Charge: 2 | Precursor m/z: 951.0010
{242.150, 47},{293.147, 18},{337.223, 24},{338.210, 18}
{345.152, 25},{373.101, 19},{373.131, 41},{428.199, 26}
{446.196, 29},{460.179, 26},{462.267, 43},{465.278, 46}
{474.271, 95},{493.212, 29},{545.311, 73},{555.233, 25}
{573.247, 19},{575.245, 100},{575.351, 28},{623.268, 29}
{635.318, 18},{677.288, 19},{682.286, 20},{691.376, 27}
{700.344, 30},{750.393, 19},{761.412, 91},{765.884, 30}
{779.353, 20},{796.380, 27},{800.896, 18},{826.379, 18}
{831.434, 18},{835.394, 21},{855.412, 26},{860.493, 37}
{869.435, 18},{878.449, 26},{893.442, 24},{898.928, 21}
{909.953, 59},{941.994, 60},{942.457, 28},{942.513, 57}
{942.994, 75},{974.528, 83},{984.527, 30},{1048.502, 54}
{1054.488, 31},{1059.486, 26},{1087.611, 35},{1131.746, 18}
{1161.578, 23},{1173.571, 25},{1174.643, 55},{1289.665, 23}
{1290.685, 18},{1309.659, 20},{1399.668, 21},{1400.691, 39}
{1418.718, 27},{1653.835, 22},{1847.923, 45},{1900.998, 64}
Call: QLLQEDSLNVADLSSLR
Assignment confidence: 99%
Other contenders: n/a
PTMs: none; Molecular formula: C80H137N23O30; Calculated monoisotopic mass: 1899.9902 Da; Precursor error: -1.4 ppm; Backbone bonds with an ion: 9 of 16; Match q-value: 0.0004; Protein: Proteasome activator complex subunit 2 (Psme2, P97372); Species: Mus musculus
Labelled peaks:
* 242.15 = b2
* 337.22 = b3-18
* 338.21 = b3-17
* 462.27 = y4
* 465.28 = b4-18
* 575.35 = y5
* 761.41 = y7
* 796.38 = b7-18
* 941.99 = p-18(2+)
* 974.53 = y9
* 1087.61 = y10
* 1174.64 = y11
* 1289.67 = y12
* 1400.69 = y13-18
* 1418.72 = y13
* 1901.00 = p

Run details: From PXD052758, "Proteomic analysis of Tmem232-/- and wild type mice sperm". The sample was prepared from Mus musculus. Cleavage enzyme: trypsin. Spectra were acquired on timsTOF Pro. Multiply charged fragments may be listed at their singly charged m/z, since the data were charge-deconvoluted.